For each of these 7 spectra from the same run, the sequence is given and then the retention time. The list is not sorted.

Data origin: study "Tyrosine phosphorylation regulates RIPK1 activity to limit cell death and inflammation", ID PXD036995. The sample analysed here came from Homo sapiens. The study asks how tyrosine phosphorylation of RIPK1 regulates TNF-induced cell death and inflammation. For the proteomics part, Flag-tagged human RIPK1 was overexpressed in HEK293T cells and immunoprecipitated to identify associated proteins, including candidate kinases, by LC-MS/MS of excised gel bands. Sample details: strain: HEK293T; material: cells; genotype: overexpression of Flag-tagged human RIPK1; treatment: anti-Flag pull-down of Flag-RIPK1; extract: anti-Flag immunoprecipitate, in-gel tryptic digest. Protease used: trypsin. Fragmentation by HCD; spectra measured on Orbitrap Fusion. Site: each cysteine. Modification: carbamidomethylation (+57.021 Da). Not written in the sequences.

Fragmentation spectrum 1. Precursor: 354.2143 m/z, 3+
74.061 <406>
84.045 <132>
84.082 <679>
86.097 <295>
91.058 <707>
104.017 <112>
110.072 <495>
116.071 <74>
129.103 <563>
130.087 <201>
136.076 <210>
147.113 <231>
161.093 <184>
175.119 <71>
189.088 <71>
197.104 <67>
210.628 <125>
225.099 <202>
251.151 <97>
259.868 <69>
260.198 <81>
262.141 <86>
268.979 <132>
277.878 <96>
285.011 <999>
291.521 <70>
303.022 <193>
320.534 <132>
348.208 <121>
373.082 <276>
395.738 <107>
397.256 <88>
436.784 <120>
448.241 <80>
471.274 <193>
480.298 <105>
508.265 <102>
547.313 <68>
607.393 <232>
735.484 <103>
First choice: TSHKPLHLK, 0.99
Peak assignments:
74.061 <406> = y1^2
84.045 <132> = ?
84.082 <679> = K-NH3 immonium
86.097 <295> = L/I immonium
91.058 <707> = ?
104.017 <112> = ?
110.072 <495> = H immonium
116.071 <74> = ?
129.103 <563> = y1-H2O
130.087 <201> = y1-NH3
136.076 <210> = ?
147.113 <231> = y1
161.093 <184> = a2
175.119 <71> = ?
189.088 <71> = b2
197.104 <67> = ?
210.628 <125> = ?
225.099 <202> = ?
251.151 <97> = ?
259.868 <69> = ?
260.198 <81> = y2
262.141 <86> = ?
268.979 <132> = ?
277.878 <96> = ?
285.011 <999> = ?
291.521 <70> = y7^3
303.022 <193> = ?
320.534 <132> = y8^3
348.208 <121> = prec-H2O^3
373.082 <276> = ?
395.738 <107> = ?
397.256 <88> = y3
436.784 <120> = y7^2
448.241 <80> = ?
471.274 <193> = ?
480.298 <105> = y8^2
508.265 <102> = ?
547.313 <68> = ?
607.393 <232> = y5
735.484 <103> = y6
Eluted at 28.2 min

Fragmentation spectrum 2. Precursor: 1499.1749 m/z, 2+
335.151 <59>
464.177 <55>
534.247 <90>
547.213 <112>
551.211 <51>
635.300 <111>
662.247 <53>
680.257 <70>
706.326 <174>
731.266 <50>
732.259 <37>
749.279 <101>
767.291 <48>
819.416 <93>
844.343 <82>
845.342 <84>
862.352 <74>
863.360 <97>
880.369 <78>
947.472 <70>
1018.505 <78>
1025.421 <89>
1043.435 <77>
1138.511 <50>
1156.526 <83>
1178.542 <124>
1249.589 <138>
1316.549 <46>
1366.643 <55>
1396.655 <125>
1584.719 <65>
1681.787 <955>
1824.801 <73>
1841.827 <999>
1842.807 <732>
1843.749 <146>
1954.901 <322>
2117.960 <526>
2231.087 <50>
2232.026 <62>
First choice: ESSNFDSIYICPSTFACAQLATGAACR, 0.99
Peak assignments:
335.151 <59> = y2
464.177 <55> = int(SNFD)
534.247 <90> = y5
547.213 <112> = b5-H2O
551.211 <51> = ?
635.300 <111> = y6
662.247 <53> = b6-H2O
680.257 <70> = b6
706.326 <174> = y7
731.266 <50> = ?
732.259 <37> = ?
749.279 <101> = b7-H2O
767.291 <48> = b7
819.416 <93> = y8
844.343 <82> = ?
845.342 <84> = ?
862.352 <74> = b8-H2O
863.360 <97> = ?
880.369 <78> = b8
947.472 <70> = y9
1018.505 <78> = y10
1025.421 <89> = b9-H2O
1043.435 <77> = b9
1138.511 <50> = b10-H2O
1156.526 <83> = b10
1178.542 <124> = y11
1249.589 <138> = y12
1316.549 <46> = b11
1366.643 <55> = ?
1396.655 <125> = y13
1584.719 <65> = y15
1681.787 <955> = y16
1824.801 <73> = y17-NH3
1841.827 <999> = y17
1842.807 <732> = ?
1843.749 <146> = ?
1954.901 <322> = y18
2117.960 <526> = y19
2231.087 <50> = ?
2232.026 <62> = ?
Eluted at 90.4 min

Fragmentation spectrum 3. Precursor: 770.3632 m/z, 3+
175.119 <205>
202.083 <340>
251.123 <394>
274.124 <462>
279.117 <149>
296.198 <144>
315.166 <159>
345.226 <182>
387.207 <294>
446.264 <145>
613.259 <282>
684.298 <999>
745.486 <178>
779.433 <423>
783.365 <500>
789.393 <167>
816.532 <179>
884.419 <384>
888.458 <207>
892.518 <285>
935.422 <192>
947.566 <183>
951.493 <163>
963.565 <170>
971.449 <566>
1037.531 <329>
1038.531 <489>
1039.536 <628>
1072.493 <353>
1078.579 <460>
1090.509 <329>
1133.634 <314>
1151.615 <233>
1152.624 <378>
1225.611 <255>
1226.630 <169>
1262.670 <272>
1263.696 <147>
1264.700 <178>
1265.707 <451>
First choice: VAIQTM[Oxidation]EVSDFTSTVACFMR, 0.99
Peak assignments:
175.119 <205> = y1
202.083 <340> = ?
251.123 <394> = ?
274.124 <462> = ?
279.117 <149> = ?
296.198 <144> = ?
315.166 <159> = ?
345.226 <182> = ?
387.207 <294> = ?
446.264 <145> = ?
613.259 <282> = y4
684.298 <999> = y5
745.486 <178> = ?
779.433 <423> = ?
783.365 <500> = y6
789.393 <167> = b7
816.532 <179> = ?
884.419 <384> = y7
888.458 <207> = b8
892.518 <285> = ?
935.422 <192> = ?
947.566 <183> = ?
951.493 <163> = ?
963.565 <170> = ?
971.449 <566> = y8
1037.531 <329> = ?
1038.531 <489> = ?
1039.536 <628> = ?
1072.493 <353> = y9
1078.579 <460> = ?
1090.509 <329> = b10
1133.634 <314> = ?
1151.615 <233> = ?
1152.624 <378> = ?
1225.611 <255> = ?
1226.630 <169> = ?
1262.670 <272> = ?
1263.696 <147> = ?
1264.700 <178> = ?
1265.707 <451> = ?
Another precursor seems to contribute: LCLISTFLEDGIR, 2+, precursor 768.91. Ions: 274.124 b2 | 345.226 y3 | 387.207 b3 | 1037.531 y9 | 1263.696 y11
Eluted at 98.0 min

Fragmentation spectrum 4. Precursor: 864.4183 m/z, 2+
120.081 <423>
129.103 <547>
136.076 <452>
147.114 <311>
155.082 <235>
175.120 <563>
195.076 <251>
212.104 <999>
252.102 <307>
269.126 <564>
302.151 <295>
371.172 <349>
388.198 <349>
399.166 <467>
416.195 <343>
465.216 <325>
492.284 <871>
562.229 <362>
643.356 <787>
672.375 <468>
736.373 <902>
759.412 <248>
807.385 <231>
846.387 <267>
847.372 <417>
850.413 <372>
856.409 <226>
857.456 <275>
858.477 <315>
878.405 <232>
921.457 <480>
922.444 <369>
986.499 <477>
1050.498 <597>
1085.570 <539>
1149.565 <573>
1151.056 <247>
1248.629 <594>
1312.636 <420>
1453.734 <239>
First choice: NPGFYVEANPM[Oxidation]PTFK, 0.99
Peak assignments:
120.081 <423> = F immonium
129.103 <547> = y1-H2O
136.076 <452> = Y immonium
147.114 <311> = y1
155.082 <235> = int(PG)
175.120 <563> = ?
195.076 <251> = b2-NH3
212.104 <999> = b2
252.102 <307> = b3-NH3
269.126 <564> = b3
302.151 <295> = int(PGF)
371.172 <349> = ?
388.198 <349> = a4
399.166 <467> = b4-NH3
416.195 <343> = b4
465.216 <325> = int(PGFY)
492.284 <871> = y4
562.229 <362> = b5-NH3
643.356 <787> = ?
672.375 <468> = y6-CH4SO
736.373 <902> = y6
759.412 <248> = ?
807.385 <231> = y14^2
846.387 <267> = ?
847.372 <417> = ?
850.413 <372> = y7
856.409 <226> = ?
857.456 <275> = y8-CH4SO
858.477 <315> = ?
878.405 <232> = b8
921.457 <480> = y8
922.444 <369> = ?
986.499 <477> = y9-CH4SO
1050.498 <597> = y9
1085.570 <539> = y10-CH4SO
1149.565 <573> = y10
1151.056 <247> = ?
1248.629 <594> = y11-CH4SO
1312.636 <420> = y11
1453.734 <239> = ?
Eluted at 59.5 min

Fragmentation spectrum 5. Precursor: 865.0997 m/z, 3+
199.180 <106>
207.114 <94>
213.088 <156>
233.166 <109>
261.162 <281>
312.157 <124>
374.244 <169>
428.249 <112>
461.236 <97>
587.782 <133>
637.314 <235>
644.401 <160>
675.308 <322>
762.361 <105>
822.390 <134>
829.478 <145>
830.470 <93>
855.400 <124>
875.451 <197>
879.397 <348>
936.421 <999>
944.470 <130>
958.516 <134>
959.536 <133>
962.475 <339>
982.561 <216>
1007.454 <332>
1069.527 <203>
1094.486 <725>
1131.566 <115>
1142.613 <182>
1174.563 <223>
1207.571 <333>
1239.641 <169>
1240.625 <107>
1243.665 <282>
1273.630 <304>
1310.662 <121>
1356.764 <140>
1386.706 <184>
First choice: YGHASVFLSPDVILSAGGFGEQEGR, 0.99
Peak assignments:
199.180 <106> = ?
207.114 <94> = ?
213.088 <156> = int(PD)
233.166 <109> = ?
261.162 <281> = ?
312.157 <124> = int(PDV)
374.244 <169> = ?
428.249 <112> = ?
461.236 <97> = ?
587.782 <133> = b11^2
637.314 <235> = b12^2
644.401 <160> = ?
675.308 <322> = y6
762.361 <105> = b7
822.390 <134> = y7
829.478 <145> = ?
830.470 <93> = ?
855.400 <124> = ?
875.451 <197> = b8
879.397 <348> = y8
936.421 <999> = y9
944.470 <130> = b9-H2O
958.516 <134> = ?
959.536 <133> = ?
962.475 <339> = b9
982.561 <216> = ?
1007.454 <332> = y10
1069.527 <203> = ?
1094.486 <725> = y11
1131.566 <115> = ?
1142.613 <182> = ?
1174.563 <223> = b11
1207.571 <333> = y12
1239.641 <169> = ?
1240.625 <107> = ?
1243.665 <282> = ?
1273.630 <304> = b12
1310.662 <121> = ?
1356.764 <140> = ?
1386.706 <184> = b13
Another precursor seems to contribute: IFLLTNNNLLLADQK, 2+, precursor 865.50. Ions: 261.162 b2 | 374.244 b3 | 461.236 y4 | 1142.613 y10 | 1243.665 y11
Eluted at 89.2 min

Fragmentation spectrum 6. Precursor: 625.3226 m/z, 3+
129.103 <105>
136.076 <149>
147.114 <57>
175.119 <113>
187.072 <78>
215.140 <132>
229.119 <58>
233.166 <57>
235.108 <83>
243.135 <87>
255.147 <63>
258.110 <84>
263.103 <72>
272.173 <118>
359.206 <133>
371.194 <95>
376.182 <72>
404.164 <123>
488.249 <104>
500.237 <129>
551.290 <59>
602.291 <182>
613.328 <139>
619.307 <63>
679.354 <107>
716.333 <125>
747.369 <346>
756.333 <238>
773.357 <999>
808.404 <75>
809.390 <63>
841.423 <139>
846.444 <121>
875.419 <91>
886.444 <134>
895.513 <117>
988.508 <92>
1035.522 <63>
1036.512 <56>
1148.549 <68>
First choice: LEQEILDFIGNNESPR, 0.90
Peak assignments:
129.103 <105> = ?
136.076 <149> = ?
147.114 <57> = ?
175.119 <113> = y1
187.072 <78> = ?
215.140 <132> = a2
229.119 <58> = int(LD)
233.166 <57> = ?
235.108 <83> = int(DF-CO)
243.135 <87> = b2
255.147 <63> = y2-NH3
258.110 <84> = int(EQ)
263.103 <72> = int(DF)
272.173 <118> = y2
359.206 <133> = y3
371.194 <95> = b3
376.182 <72> = ?
404.164 <123> = ?
488.249 <104> = y4
500.237 <129> = b4
551.290 <59> = ?
602.291 <182> = y5
613.328 <139> = b5
619.307 <63> = prec-H2O^3
679.354 <107> = ?
716.333 <125> = y6
747.369 <346> = ?
756.333 <238> = y7-NH3
773.357 <999> = y7
808.404 <75> = ?
809.390 <63> = ?
841.423 <139> = ?
846.444 <121> = ?
875.419 <91> = ?
886.444 <134> = y8
895.513 <117> = ?
988.508 <92> = b8
1035.522 <63> = ?
1036.512 <56> = ?
1148.549 <68> = y10
Eluted at 83.4 min

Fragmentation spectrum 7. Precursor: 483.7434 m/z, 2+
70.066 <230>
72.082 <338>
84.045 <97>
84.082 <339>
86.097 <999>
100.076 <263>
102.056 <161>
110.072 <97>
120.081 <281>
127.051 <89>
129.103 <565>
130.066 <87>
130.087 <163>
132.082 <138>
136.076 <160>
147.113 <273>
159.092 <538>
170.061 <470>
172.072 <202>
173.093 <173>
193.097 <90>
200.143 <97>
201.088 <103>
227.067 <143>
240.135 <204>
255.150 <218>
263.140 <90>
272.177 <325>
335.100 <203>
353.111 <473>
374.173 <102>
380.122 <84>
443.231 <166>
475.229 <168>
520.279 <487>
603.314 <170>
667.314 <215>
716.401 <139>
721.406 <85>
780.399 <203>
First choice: IWM[Oxidation]LEMK, 0.90
Peak assignments:
70.066 <230> = ?
72.082 <338> = ?
84.045 <97> = E-H2O immonium
84.082 <339> = K-NH3 immonium
86.097 <999> = L/I immonium
100.076 <263> = ?
102.056 <161> = E immonium
110.072 <97> = ?
120.081 <281> = ?
127.051 <89> = ?
129.103 <565> = y1-H2O
130.066 <87> = ?
130.087 <163> = y1-NH3
132.082 <138> = ?
136.076 <160> = ?
147.113 <273> = y1
159.092 <538> = W immonium
170.061 <470> = ?
172.072 <202> = ?
173.093 <173> = ?
193.097 <90> = ?
200.143 <97> = ?
201.088 <103> = ?
227.067 <143> = ?
240.135 <204> = ?
255.150 <218> = ?
263.140 <90> = ?
272.177 <325> = a2
335.100 <203> = ?
353.111 <473> = ?
374.173 <102> = int(LEM)
380.122 <84> = ?
443.231 <166> = ?
475.229 <168> = prec-NH3^2
520.279 <487> = y4
603.314 <170> = y5-CH4SO
667.314 <215> = y5
716.401 <139> = ?
721.406 <85> = ?
780.399 <203> = ?
Eluted at 55.1 min